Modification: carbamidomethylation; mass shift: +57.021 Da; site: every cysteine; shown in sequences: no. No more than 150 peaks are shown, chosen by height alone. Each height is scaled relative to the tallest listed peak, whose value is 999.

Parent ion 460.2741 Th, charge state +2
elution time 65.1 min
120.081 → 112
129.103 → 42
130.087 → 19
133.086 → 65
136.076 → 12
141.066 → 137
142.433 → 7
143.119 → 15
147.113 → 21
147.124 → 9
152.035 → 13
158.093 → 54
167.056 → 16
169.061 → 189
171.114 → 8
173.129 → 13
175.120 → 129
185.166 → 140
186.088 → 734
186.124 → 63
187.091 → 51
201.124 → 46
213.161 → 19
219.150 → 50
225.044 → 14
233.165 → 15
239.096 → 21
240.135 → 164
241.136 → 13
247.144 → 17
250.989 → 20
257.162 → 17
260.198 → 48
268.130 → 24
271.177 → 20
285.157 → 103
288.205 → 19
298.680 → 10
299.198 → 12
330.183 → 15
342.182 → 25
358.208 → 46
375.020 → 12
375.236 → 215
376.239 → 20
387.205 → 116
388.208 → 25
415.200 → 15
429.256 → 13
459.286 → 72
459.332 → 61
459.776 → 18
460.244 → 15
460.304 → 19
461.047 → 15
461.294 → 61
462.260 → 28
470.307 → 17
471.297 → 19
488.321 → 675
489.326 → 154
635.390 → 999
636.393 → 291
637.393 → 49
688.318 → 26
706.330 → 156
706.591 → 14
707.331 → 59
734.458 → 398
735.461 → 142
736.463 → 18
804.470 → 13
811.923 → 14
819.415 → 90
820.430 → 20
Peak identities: immonium F (120.081), a2+ (158.093), b2-NH3+ (169.061), LS-CO internal (173.129), y1+ (175.120), b2+ (186.088), b2+ isotope (187.091), LS internal (201.124), VF-CO internal (219.150), VF internal (247.144), a3+ (257.162), b3-NH3+ (268.130), y2-NH3+ (271.177), b3+ (285.157), y2+ (288.205), y3-NH3+ (358.208), y3+ (375.236), y3+ isotope (376.239), b4-NH3+ (415.200), y4-H2O+ (470.307), y4-NH3+ (471.297), y4+ (488.321), y4+ isotope (489.326), y5+ (635.390), y5+ isotope (636.393), y5+ 2nd isotope (637.393), y6+ (734.458), y6+ isotope (735.461), y6+ 2nd isotope (736.463)
Rank 1: ANVFLSLR
Estimated confidence: 0.99
Modified residues: none | Molecular formula: C42H70N12O11 | Monoisotopic mass: 918.5287 Da | Precursor mass error: +5.4 ppm | Bonds covered: 6 of 7 | Protein: Neuropeptide B (NPB, Q8NG41) | Protein positions: 111-118 | Protein's organism: Homo sapiens | Neutral mass: 918.534 Da

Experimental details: Source organism: Homo sapiens. Proteolysis: trypsin. Precursor fragmentation: HCD.